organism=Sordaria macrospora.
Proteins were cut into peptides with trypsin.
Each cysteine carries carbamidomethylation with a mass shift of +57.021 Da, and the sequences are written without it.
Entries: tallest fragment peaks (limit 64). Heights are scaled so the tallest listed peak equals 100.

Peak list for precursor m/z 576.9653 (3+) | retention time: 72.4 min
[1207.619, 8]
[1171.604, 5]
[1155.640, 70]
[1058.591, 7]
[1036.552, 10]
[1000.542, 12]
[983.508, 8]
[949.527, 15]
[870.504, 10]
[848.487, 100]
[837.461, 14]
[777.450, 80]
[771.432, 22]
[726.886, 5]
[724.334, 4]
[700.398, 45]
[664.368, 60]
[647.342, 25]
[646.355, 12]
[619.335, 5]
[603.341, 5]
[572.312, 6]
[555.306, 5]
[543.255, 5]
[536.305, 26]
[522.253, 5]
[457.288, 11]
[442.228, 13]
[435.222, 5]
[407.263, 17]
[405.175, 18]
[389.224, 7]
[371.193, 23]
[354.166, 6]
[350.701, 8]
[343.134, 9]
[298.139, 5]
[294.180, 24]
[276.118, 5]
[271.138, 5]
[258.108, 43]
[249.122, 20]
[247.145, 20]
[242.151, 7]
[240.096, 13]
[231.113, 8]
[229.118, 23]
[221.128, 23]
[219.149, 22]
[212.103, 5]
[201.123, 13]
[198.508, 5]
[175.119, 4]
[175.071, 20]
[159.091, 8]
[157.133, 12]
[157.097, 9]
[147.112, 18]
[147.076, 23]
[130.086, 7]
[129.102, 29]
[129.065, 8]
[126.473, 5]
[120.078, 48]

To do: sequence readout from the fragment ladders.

The precursor m/z of 576.9653 at charge 3+ translates to a neutral mass of 1727.874 Da.

Reading from the C-terminal end, the y series starts at water plus a proton (19.018):
y1 147.112: +128.094 = K
y2 294.180: +147.068 = F
y3 407.263: +113.083 = L/I
y4 536.305: +129.042 = E
y5 664.368: +128.063 = Q
y6 777.450: +113.082 = L/I
y7 848.487: +71.037 = A
y8 949.527: +101.040 = T
y9 1036.552: +87.025 = S
y11 1207.619: +171.067 = possibly G + N (order not shown)
Intact peptide (MH+) less the final y ion: 521.26 = a gap, left open

b series, N-terminal residue first, counted from a proton (1.007):
b2 175.071: +174.064 = tentatively S + S
b3 276.118: +101.047 = T
b5 522.253: +246.135 = possibly F + V (order not shown)

Result: {174.064}T{246.135}{171.067}STALQELFK, incomplete where a mass is shown. Leu and Ile weigh the same, so both are written L.

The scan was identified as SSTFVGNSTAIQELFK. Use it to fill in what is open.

174.064: SS, 174.064 by calculation
246.135: FV, 246.137 by calculation
171.067: GN, 171.064 by calculation
Total: 1727.873 Da calculated, 1727.874 Da from the precursor.

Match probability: 0.99
Fragment annotation: 120.078 (immonium F), 129.102 (y1-H2O), 130.086 (y1-NH3), 147.076 (a2), 147.112 (y1), 157.097 (int(VG)), 175.071 (b2), 219.149 (int(FV-CO)), 221.128 (int(TF-CO)), 231.113 (int(TF-H2O)), 242.151 (int(IQ)), 247.145 (int(FV)), 249.122 (int(TF)), 258.108 (b3-H2O), 271.138 (int(VGN)), 276.118 (b3), 294.180 (y2), 371.193 (int(IQE)), 389.224 (y6(2+)), 405.175 (b4-H2O), 407.263 (y3), 435.222 (int(STFV)), 442.228 (int(AIQE)), 522.253 (b5), 536.305 (y4), 646.355 (y5-H2O), 647.342 (y5-NH3), 664.368 (y5), 777.450 (y6), 848.487 (y7), 949.527 (y8), 1036.552 (y9), 1207.619 (y11)